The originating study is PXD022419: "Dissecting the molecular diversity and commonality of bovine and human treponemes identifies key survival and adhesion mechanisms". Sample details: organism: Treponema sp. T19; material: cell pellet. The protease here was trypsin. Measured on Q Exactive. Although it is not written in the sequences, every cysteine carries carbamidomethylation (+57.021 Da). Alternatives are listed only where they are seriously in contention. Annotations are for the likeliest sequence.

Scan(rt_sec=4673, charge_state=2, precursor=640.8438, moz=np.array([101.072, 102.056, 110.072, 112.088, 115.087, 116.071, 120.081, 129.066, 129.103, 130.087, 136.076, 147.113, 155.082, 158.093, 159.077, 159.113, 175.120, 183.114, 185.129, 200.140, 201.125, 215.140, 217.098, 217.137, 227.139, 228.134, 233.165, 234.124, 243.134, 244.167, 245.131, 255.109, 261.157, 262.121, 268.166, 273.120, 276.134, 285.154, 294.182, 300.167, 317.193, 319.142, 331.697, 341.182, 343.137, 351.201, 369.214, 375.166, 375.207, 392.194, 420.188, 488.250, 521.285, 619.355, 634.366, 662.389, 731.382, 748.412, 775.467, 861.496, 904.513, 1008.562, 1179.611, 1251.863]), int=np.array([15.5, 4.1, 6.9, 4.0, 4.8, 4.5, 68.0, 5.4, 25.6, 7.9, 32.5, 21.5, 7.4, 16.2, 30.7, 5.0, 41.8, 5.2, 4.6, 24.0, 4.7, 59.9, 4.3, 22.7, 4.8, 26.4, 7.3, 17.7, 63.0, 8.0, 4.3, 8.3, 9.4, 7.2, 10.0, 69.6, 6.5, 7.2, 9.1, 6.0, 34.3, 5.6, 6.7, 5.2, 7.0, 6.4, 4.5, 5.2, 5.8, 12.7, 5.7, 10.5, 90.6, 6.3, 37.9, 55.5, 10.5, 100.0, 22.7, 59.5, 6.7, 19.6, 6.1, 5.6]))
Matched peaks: 175.120 y1 +R, 317.193 y3 +AA, 521.285 y5 +GF, 634.366 y6 +I, 748.412 y7 +N, 861.496 y8 +L, 1008.562 y9 +F, 159.077 b2 +TG, 273.120 b3 +N, 420.188 b4 +F, 158.093 y1-NH3, 300.167 y3-NH3, 731.382 y7-NH3, 255.109 b3-H2O, 392.194 a4, 200.140 internal-LN-CO, 228.134 internal-LN, 234.124 internal-NF-CO, 262.121 internal-NF, 276.134 internal-GFA, 285.154 internal-NIG, 319.142 internal-GNF, 112.088 imm R-NH3, 120.081 imm F
Matches:
1. TGNFLNIGFAAR	99%
Formula: C58H89N17O16
Error: +4.5 ppm
Explained intensity: 58%
Bond coverage: 8 of 11
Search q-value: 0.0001
Measured neutral mass: 1279.673 Da
Residues the ladder does not order: T1-G2, G8-F9